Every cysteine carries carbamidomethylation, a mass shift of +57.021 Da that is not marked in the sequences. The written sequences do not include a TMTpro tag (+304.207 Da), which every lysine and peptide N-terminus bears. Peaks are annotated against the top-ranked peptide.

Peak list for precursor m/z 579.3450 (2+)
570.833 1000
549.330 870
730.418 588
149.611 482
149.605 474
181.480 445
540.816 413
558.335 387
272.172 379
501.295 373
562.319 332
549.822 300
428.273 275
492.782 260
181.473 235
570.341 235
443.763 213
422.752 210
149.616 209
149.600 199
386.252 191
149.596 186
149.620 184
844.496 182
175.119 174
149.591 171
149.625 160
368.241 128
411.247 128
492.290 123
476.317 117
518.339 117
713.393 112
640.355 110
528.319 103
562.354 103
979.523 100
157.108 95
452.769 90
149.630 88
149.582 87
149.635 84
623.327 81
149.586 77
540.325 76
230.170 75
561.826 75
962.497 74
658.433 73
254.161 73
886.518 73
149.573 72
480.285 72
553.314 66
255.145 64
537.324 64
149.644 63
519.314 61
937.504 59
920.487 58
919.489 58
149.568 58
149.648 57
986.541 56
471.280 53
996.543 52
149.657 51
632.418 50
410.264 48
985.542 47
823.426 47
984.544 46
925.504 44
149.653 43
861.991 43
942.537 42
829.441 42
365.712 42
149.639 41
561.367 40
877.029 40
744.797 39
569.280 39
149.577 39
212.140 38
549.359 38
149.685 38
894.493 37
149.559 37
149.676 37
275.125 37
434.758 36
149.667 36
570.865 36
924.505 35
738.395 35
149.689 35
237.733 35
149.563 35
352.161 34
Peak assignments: y1 +R at 175.12 | y2 +P at 272.17 | y3 +R at 428.27 | y5 +PD at 640.36 | b2 +GR at 518.34 | b4 +PD at 730.42 | b4^2+ at 365.71 | b5 +R at 886.52 | b5^2+ at 443.76 | b6^2+ +P at 492.29 | y1-18 at 157.11 | y2-18 at 254.16 | y2-17 at 255.15 | y3-18 at 410.26 | y3-17 at 411.25 | y5-17 at 623.33 | b4-17 at 713.39 | b5-18^2+ at 434.76 | p-18^2+ at 570.34 | p-17^2+ at 570.83
Best match: GRPDRPR
Confidence: uncertain, 60%
Measured neutral mass: 1156.675 Da

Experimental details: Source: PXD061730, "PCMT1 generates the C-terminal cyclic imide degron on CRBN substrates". The study covers Homo sapiens and Mus musculus. The proteins had been digested by trypsin. MS instrument: Orbitrap Eclipse | fragmentation: HCD.